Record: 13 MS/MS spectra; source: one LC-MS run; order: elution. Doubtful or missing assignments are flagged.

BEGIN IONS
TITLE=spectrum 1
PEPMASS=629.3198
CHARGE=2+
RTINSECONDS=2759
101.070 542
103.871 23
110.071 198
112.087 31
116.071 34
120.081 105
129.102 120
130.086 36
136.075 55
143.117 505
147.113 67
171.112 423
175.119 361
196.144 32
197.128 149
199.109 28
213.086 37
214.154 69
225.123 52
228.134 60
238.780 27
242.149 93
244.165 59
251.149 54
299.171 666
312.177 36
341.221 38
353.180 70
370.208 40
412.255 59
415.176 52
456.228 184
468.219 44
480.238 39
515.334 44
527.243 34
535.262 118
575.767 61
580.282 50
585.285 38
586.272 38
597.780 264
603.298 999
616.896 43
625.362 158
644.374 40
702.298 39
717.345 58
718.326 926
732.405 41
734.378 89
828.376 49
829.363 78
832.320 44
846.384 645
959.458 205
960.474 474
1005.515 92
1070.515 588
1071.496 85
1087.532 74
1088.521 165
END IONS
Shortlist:
1. AVQLQN[Deamidated]FGSHR 99%
Fragment matches: y5 = 603.298 | y6 = 718.326 | b3 = 299.171 | y7 = 846.384 | Imm-Q = 101.070 | a2 = 143.117 | b2 = 171.112 | y1 = 175.119 | y8 = 959.458 | Imm-H = 110.071 | y4 = 456.228 | y9-H2O²⁺ = 535.262 | Imm-F = 120.081 | internal QL = 242.149 | y7-NH3 = 829.363 | y9 = 1087.532 | internal QL-CO = 214.154 | internal VQ = 228.134 | b4 = 412.255 | y7-H2O = 828.376 | internal QLQ = 370.208 | y8²⁺ = 480.238 | y5-H2O = 585.285 | y5-NH3 = 586.272 | y2 = 312.177 | Imm-R-NH3 = 112.087

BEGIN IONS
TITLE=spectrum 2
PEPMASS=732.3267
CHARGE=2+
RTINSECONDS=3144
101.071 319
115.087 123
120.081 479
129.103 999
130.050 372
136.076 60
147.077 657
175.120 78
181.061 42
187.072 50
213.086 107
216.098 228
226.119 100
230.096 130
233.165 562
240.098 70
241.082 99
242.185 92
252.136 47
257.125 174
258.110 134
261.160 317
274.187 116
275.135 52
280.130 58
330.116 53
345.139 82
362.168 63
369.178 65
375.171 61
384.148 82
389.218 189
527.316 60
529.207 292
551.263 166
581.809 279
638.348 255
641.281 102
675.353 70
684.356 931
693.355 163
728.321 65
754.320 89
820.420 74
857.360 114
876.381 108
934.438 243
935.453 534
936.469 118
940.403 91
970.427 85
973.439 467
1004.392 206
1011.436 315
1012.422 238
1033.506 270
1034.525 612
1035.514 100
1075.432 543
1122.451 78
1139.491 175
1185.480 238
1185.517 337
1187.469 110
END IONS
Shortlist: unknown

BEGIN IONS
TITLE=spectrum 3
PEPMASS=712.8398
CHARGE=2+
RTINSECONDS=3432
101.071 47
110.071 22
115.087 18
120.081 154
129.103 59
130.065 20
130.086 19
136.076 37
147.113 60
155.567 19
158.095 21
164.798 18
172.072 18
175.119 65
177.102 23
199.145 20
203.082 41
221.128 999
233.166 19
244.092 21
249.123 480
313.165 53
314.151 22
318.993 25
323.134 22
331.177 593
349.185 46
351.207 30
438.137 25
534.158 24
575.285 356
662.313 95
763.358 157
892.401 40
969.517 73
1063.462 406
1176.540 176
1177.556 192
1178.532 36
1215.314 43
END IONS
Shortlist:
1. TFLGNETSPEW[Oxidation]K 75%
Fragment matches: a2 = 221.128 | y2-H2O = 331.177 | b2 = 249.123 | y9 = 1063.462 | y4 = 575.285 | y10 = 1176.540 | b7 = 763.358 | Imm-F = 120.081 | b6 = 662.313 | y1 = 147.113 | y1-H2O = 129.103 | y2 = 349.185 | y7 = 892.401 | internal NE = 244.092 | y1-NH3 = 130.086 | internal GN = 172.072

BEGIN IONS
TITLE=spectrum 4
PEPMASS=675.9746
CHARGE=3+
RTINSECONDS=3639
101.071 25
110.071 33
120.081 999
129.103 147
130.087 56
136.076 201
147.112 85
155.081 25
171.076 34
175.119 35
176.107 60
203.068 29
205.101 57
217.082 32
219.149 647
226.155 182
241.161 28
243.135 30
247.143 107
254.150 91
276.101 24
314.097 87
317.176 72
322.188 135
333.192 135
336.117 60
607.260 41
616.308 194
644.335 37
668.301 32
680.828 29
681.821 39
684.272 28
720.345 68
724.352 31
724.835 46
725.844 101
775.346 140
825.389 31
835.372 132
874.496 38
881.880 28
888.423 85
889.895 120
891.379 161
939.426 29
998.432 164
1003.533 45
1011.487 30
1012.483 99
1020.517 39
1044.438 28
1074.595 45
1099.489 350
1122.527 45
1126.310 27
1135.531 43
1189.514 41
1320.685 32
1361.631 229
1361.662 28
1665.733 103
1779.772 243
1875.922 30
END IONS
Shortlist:
1. FVDSESPEN[Deamidated]EKFPGEWK 80%
2. FVDSESPENEKFPGEWK at M+1 15%
Fragment matches (best match): Imm-F = 120.081 | a2 = 219.149 | y15 = 1779.772 | y11 = 1361.631 | y5 = 616.308 | b8 = 891.379 | y1-H2O = 129.103 | y2 = 333.192 | b2 = 247.143 | y1 = 147.112 | y1-NH3 = 130.087 | y12²⁺ = 724.835 | y9 = 1135.531 | y8 = 1020.517 | internal SE = 217.082 | internal DS = 203.068 | y15-NH3²⁺ = 881.880 | internal PG = 155.081

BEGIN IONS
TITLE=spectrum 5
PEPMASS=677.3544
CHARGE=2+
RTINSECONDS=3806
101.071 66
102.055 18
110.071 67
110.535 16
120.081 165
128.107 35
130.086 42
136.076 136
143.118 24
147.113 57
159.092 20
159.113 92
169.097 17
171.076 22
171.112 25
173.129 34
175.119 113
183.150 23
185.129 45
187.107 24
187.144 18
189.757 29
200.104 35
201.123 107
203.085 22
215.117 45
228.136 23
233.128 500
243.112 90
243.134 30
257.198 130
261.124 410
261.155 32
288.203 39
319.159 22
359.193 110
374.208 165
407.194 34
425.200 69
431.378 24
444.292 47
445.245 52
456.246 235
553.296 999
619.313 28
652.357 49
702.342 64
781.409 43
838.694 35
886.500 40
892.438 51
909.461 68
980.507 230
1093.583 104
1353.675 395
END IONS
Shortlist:
1. [Acetyl]-AFLAQEVPPPDK 85%
Fragment matches: y5 = 553.296 | a2 = 233.128 | b2 = 261.124 | y4 = 456.246 | y9 = 980.507 | Imm-F = 120.081 | b3 = 374.208 | y3 = 359.193 | y10 = 1093.583 | b2-H2O = 243.112 | y8 = 909.461 | Imm-Q = 101.071 | b6 = 702.342 | y1 = 147.113 | b4 = 445.245 | y8-NH3 = 892.438 | internal LA = 185.129 | y7 = 781.409 | y1-NH3 = 130.086 | internal AQ = 200.104 | internal PPPD = 407.194 | Imm-E = 102.055

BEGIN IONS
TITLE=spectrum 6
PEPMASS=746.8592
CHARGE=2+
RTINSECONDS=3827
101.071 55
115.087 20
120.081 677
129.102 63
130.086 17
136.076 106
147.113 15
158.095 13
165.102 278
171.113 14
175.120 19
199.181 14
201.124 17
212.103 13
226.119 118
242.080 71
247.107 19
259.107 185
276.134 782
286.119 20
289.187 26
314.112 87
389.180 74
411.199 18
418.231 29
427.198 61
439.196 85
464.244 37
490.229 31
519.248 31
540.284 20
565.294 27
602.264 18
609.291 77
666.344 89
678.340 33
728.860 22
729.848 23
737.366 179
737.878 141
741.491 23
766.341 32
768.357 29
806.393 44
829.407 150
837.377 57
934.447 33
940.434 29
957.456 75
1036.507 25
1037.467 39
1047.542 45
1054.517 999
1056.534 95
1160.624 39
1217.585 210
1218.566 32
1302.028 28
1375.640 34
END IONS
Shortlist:
1. FQYPQYTFEAAK 99%
Fragment matches: y9 = 1054.517 | b2 = 276.134 | Imm-F = 120.081 | y10 = 1217.585 | b2-NH3 = 259.107 | y7 = 829.407 | internal PQ = 226.119 | Imm-Y = 136.076 | y6 = 666.344 | b3 = 439.196 | y10²⁺ = 609.291 | y8 = 957.456 | internal QYP = 389.180 | y1-H2O = 129.102 | Imm-Q = 101.071 | internal PQYTFE = 766.341 | y9-NH3²⁺ = 519.248 | internal PQYT = 490.229 | y4 = 418.231 | y8-NH3 = 940.434 | y5 = 565.294 | y3 = 289.187 | y9-H2O = 1036.507 | a3 = 411.199 | y2-NH3 = 201.124 | y1-NH3 = 130.086 | y1 = 147.113

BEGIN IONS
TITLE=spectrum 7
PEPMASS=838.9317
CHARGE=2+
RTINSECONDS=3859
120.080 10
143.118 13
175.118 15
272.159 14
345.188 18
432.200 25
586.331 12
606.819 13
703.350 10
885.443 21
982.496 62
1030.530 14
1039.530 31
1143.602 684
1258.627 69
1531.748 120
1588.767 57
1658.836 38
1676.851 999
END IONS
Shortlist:
1. GITFN[Deamidated]SGALNLRPC[Carbamidomethyl]R 90%
Fragment matches: prec = 1676.851 | y10 = 1143.602 | y11 = 1258.627 | y3 = 432.200 | y1 = 175.118 | b3 = 272.159 | a2 = 143.118 | y12²⁺ = 703.350 | Imm-F = 120.080

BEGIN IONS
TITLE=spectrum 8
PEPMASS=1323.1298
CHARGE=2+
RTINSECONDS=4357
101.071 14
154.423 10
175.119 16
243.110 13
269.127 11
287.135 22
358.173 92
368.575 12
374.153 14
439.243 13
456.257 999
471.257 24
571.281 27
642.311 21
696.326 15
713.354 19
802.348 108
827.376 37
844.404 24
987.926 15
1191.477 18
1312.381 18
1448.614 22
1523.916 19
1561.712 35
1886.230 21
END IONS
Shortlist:
1. ASQAINQMLQLQQM[Oxidation]EIC[Carbamidomethyl]ADPPSR 90%
Fragment matches: y4 = 456.257 | y7 = 802.348 | b4 = 358.173 | b8-NH3 = 827.376 | y5 = 571.281 | b5 = 471.257 | b8 = 844.404 | b3 = 287.135 | y6 = 642.311 | b7 = 713.354 | y1 = 175.119 | b7-NH3 = 696.326 | Imm-Q = 101.071 | internal NQ = 243.110 | b3-H2O = 269.127

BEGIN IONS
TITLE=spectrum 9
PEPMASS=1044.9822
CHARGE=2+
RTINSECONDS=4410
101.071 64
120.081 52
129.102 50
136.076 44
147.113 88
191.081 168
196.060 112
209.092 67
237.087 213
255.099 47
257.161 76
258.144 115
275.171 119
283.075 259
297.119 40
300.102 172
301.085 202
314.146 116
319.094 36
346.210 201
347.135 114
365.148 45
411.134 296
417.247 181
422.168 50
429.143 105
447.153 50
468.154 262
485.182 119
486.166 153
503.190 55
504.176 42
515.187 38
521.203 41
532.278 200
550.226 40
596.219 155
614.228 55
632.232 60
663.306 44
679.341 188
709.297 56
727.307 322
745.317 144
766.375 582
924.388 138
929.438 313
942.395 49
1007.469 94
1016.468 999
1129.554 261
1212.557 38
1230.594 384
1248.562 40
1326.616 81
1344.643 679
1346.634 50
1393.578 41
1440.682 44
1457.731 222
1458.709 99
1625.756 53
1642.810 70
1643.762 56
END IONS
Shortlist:
1. [Acetyl]-EM[Oxidation]QGQLNTLSYSFDAAQK 50%
Fragment matches: y9 = 1016.468 | y12 = 1344.643 | y7 = 766.375 | y11 = 1230.594 | b6-H2O = 727.307 | y8 = 929.438 | y10 = 1129.554 | y13 = 1457.731 | b2-H2O = 301.085 | y3 = 346.210 | y5 = 532.278 | y6 = 679.341 | y4 = 417.247 | b4-H2O = 486.166 | b6 = 745.317 | y2 = 275.171 | internal QGQ = 314.146 | y2-NH3 = 258.144 | b3-H2O = 429.143 | y1 = 147.113 | y12-H2O = 1326.616 | y2-H2O = 257.161 | y15 = 1642.810 | Imm-Q = 101.071 | b5 = 632.232 | b5-H2O = 614.228 | Imm-F = 120.081 | b3 = 447.153 | y1-H2O = 129.102 | b8-H2O = 942.395 | b2-CH4SO = 255.099 | Imm-Y = 136.076 | y13-NH3 = 1440.682 | b4 = 504.176 | b12-NH3 = 1393.578 | b2 = 319.094

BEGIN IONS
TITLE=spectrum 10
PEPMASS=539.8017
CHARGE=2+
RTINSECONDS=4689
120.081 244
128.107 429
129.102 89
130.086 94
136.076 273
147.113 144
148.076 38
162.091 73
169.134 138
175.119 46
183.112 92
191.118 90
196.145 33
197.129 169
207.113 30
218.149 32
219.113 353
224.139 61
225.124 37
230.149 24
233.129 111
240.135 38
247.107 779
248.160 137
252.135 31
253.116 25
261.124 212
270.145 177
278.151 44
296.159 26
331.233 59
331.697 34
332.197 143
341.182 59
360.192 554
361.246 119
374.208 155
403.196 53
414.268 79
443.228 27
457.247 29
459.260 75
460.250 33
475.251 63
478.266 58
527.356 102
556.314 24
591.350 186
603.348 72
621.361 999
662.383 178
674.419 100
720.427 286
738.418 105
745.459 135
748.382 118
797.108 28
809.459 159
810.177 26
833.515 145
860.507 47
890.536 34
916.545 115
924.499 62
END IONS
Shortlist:
1. [Acetyl]-LNAFLM[Oxidation]IAK 85%
Fragment matches: a1 = 128.107 | Imm-F = 120.081 | y5 = 591.350 | b2 = 270.145 | y7 = 809.459 | internal LM[Oxidation]I = 374.208 | y1 = 147.113 | internal AFL = 332.197 | y7-CH4SO = 745.459 | b6 = 748.382 | y6 = 738.418 | y5-CH4SO = 527.356 | y6-CH4SO = 674.419 | y1-NH3 = 130.086 | y1-H2O = 129.102 | y4-CH4SO = 414.268 | y3 = 331.233 | b3 = 341.182 | y4 = 478.266 | y2 = 218.149 | b2-H2O = 252.135 | b2-NH3 = 253.116

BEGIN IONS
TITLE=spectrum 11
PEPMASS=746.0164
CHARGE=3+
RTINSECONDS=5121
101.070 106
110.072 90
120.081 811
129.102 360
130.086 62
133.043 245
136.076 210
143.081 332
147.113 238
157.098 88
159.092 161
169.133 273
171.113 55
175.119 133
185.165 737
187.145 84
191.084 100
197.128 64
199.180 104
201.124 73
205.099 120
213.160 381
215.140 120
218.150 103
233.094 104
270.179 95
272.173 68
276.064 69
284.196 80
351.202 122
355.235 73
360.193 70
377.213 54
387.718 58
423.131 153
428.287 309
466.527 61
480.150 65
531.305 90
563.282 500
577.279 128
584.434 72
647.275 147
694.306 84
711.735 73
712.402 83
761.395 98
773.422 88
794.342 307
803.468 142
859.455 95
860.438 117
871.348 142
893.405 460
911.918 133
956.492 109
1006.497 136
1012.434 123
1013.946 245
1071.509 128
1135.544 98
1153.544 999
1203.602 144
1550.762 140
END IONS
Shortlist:
1. VLGFC[Carbamidomethyl]DFMLPSDKYPN[Deamidated]GFK 85%
Fragment matches: y10 = 1153.544 | Imm-F = 120.081 | a2 = 185.165 | y5 = 563.282 | b2 = 213.160 | y1-H2O = 129.102 | Imm-C(cam) = 133.043 | y1 = 147.113 | Imm-Y = 136.076 | internal FC[Carbamidomethyl]D = 423.131 | b5 = 577.279 | y17²⁺ = 1012.434 | y3 = 351.202 | y10-H2O = 1135.544 | b3 = 270.179 | internal GFC[Carbamidomethyl]D = 480.150 | y1-NH3 = 130.086

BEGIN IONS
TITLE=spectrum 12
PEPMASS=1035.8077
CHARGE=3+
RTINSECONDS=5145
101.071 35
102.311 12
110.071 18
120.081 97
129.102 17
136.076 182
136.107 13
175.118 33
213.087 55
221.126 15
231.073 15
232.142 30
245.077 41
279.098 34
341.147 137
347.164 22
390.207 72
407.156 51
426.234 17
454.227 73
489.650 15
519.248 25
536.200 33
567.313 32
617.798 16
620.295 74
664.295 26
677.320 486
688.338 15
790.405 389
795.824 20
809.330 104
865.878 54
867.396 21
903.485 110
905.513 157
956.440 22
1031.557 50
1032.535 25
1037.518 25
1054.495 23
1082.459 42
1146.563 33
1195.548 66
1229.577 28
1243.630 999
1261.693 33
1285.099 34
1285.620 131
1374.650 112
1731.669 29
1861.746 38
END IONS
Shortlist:
1. AGYDEPPYHYGYGFLMPDQLLGTEGSAR at M+1 99%
Fragment matches: y12 = 1243.630 | y7 = 677.320 | y8 = 790.405 | Imm-Y = 136.076 | internal PDQ = 341.147 | y13 = 1374.650 | y9 = 903.485 | b14²⁺ = 809.330 | Imm-F = 120.081 | y6 = 620.295 | internal PDQL = 454.227 | y4 = 390.207 | internal PD = 213.087 | b15²⁺ = 865.878 | b4 = 407.156 | y10 = 1031.557 | internal DE = 245.077 | a2 = 101.071 | y23²⁺ = 1285.099 | internal YD = 279.098 | y11 = 1146.563 | b5 = 536.200 | y1 = 175.118 | internal PDQLL = 567.313 | y5 = 519.248 | Imm-H = 110.071

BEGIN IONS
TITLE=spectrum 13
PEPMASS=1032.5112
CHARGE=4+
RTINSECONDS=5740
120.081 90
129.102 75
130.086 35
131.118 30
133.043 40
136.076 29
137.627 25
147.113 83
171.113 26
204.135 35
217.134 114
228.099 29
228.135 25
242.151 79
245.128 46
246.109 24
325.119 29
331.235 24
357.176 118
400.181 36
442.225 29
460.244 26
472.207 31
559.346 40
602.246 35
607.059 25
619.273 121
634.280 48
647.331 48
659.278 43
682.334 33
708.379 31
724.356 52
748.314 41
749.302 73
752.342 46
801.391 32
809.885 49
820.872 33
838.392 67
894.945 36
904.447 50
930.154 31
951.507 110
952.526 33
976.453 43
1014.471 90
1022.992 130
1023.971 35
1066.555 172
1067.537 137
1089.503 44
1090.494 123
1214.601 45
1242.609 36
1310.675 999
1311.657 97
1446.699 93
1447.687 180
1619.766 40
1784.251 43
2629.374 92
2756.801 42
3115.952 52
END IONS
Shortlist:
1. SGTLTYESVHQTTNVGLGQALC[Carbamidomethyl]VGLGGDPFN[Deamidated]GTSFIDALK at M+1 90%
Fragment matches: y12 = 1310.675 | y10 = 1066.555 | b20²⁺ = 1022.992 | internal PF-CO = 217.134 | y9 = 951.507 | Imm-F = 120.081 | b20-NH3²⁺ = 1014.471 | y1 = 147.113 | y1-H2O = 129.102 | b16²⁺ = 838.392 | a7 = 724.356 | b15²⁺ = 809.885 | y12-NH3²⁺ = 647.331 | internal PF = 245.128 | b7 = 752.342 | y19-NH3²⁺ = 976.453 | y5 = 559.346 | Imm-C(cam) = 133.043 | b17²⁺ = 894.945 | y1-NH3 = 130.086 | b15-NH3²⁺ = 801.391 | b5-H2O = 442.225 | Imm-Y = 136.076 | b3-H2O = 228.099 | b5 = 460.244 | internal GL = 171.113 | internal GLG = 228.135 | b3 = 246.109 | y3 = 331.235

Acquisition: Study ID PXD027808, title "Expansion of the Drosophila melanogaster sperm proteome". The sample comes from Drosophila melanogaster. Sample conditions: strain: w1118; material: sperm from seminal vesicles; time: 7 days old; medium: cornmeal medium. Protease for the digest: trypsin. Measured on Q Exactive.